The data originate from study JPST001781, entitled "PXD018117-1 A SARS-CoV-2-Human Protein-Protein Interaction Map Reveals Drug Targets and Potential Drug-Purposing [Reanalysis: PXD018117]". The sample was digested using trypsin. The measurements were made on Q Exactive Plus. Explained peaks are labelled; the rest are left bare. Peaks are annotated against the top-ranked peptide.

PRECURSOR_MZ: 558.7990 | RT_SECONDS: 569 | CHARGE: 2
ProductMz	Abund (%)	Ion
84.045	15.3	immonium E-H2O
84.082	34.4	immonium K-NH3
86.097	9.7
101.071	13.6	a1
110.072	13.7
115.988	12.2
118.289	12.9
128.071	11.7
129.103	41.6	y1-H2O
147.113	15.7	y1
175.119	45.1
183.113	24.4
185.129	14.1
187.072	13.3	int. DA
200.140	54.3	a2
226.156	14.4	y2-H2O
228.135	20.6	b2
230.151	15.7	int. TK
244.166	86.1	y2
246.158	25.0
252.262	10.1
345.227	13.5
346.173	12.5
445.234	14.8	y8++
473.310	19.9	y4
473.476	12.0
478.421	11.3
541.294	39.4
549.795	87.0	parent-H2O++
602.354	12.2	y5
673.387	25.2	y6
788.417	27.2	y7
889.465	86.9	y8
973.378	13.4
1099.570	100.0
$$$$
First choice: QVTDAETKPK (0.99)
Formula: C47H81N13O18
Mass error: +1.1 ppm
Explained intensity: 61%
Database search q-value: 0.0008